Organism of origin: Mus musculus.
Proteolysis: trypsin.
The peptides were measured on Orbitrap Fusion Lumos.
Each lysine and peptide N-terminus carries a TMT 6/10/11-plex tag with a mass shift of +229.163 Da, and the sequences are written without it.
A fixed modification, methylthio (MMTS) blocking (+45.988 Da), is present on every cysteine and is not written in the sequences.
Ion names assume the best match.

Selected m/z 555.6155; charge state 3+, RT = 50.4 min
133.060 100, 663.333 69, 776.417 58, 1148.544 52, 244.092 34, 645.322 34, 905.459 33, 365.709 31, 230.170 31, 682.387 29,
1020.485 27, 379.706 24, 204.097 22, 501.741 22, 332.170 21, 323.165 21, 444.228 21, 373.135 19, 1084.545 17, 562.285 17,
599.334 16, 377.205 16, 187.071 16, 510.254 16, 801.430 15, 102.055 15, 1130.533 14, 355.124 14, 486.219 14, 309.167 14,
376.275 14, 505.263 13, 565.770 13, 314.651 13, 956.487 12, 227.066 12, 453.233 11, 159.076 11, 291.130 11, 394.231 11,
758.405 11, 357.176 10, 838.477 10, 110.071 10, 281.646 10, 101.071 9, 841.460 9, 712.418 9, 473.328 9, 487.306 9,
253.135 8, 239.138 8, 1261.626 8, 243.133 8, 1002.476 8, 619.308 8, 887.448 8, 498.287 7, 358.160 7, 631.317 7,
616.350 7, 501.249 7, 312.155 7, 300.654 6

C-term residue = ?
Residue: asparagine (N).

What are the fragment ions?
y1+ +N 133.06, y2+ +A 204.10, y3+ +S 291.13, b1+ +M(+15.99) 377.21, b2+ +Q 505.26, b3+ +G 562.29, b4+ +T 663.33, b5+ +L 776.42, b6+ +E 905.46, b7+ +D 1020.49, b8+ +Q 1148.54, b9+ +I 1261.63, y2-NH3+ 187.07, b3-CH4SO+ 498.29, b4-CH4SO+ 599.33, b4-H2O+ 645.32, b5-CH4SO+ 712.42, b5-H2O+ 758.41, b6-CH4SO+ 841.46, b6-H2O+ 887.45, b7-CH4SO+ 956.49, b7-H2O+ 1002.48, b8-CH4SO+ 1084.55, b8-H2O+ 1130.53, internal-GT 159.08, internal-LE 243.13, internal-DQ 244.09, internal-EDQ-H2O 355.12, internal-DQI 357.18, internal-LED 358.16, internal-EDQ 373.14, internal-LEDQ 486.22, imm Q 101.07, imm E 102.06, cleaved tag 230.17

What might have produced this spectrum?
M(+15.99)QGTLEDQIISAN
Match confidence: firm, 99%

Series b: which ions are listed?
b1, b2, b3, b4, b5, b6, b7, b8 and b9.